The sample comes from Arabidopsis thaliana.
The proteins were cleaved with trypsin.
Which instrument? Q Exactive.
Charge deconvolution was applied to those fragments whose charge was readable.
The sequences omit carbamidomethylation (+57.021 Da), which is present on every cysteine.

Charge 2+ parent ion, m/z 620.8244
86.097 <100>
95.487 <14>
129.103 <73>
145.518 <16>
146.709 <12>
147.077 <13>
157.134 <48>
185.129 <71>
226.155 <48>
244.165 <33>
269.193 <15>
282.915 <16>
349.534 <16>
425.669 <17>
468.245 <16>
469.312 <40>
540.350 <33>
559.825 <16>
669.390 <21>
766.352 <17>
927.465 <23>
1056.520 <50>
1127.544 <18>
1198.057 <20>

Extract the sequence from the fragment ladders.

Precursor at m/z 620.8244 and 2+, hence neutral mass 1239.634 Da.

y series (read from the C-terminus; start 19.018, water plus a proton):
y2 244.165: +225.147 = a gap (could be K + P, in either order)
y4 469.312: +225.147 = a gap (could be K + P, in either order)
y5 540.350: +71.038 = A
y6 669.390: +129.040 = E
y8 927.465: +258.075 = a mass that would fit E + E
y9 1056.520: +129.055 = E
y10 1127.544: +71.024 = A
From the last y ion to the whole peptide (MH+): 113.10 = L/I

Sequence with mass gaps: LAE[gap 258.075]EA[gap 225.147][gap 225.147]. Mass does not tell L from I, so L stands for either.

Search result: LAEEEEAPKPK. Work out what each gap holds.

258.075 Da is EE, whose residues add up to 258.085.
225.147 Da is PK, whose residues add up to 225.148.
225.147 Da is PK, whose residues add up to 225.148.
Its calculated mass is 1239.635 Da, and the precursor gives 1239.634.

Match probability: 99%
Assigned peaks:
86.097: immonium L/I
129.103: y1-H2O+
157.134: a2+
185.129: b2+
226.155: y2-H2O+
244.165: y2+
469.312: y4+
540.350: y5+
669.390: y6+
927.465: y8+
1056.520: y9+
1127.544: y10+